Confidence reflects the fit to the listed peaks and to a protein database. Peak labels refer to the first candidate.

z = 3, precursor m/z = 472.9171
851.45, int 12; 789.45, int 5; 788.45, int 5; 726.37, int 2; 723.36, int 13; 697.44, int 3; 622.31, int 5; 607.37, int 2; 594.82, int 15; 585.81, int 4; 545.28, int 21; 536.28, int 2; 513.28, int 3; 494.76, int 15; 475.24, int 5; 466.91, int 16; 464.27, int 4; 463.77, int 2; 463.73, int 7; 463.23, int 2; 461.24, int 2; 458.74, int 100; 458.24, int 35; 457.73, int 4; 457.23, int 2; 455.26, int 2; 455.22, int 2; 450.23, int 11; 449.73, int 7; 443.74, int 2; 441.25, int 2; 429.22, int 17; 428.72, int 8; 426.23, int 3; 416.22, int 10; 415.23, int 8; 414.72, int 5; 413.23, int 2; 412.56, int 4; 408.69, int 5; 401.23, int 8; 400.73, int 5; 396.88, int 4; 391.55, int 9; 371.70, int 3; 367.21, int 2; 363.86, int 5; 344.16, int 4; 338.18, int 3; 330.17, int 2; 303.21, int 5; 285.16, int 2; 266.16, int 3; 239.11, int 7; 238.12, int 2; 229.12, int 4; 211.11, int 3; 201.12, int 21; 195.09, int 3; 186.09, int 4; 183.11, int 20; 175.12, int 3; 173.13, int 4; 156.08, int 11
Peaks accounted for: y2 at 338.18; y3 at 475.24; y3++ at 238.12; y4 at 622.31; y5 at 723.36; y6 at 851.45; y6++ at 426.23; y7++ at 494.76; y8++ at 545.28; y8+++ at 363.86; y9++ at 594.82; y9+++ at 396.88; b2 at 229.12; y3-H2O at 457.23; y8-H2O++ at 536.28; y9-H2O++ at 585.81; b2-H2O at 211.11; a2 at 201.12; parent-H2O+++ at 466.91; internal THK at 367.21
First choice: EVVTHKTFHRY
Estimated confidence: 0.99
Monoisotopic mass: 1415.7310 Da; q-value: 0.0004; Organism: Homo sapiens; Precursor neutral mass: 1415.729 Da; Order not fixed by the main ion series: E1-V2, R10-Y11

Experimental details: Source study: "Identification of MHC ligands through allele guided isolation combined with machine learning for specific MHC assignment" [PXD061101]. This one is from Homo sapiens. Sample conditions: strain: LP-1; material: cell line MHC class I immunopeptides; extract: sequential acetonitrile elution (mix). The spectra come from peptides that were not subjected to protease digestion. Instrument and fragmentation method: Q Exactive, HCD.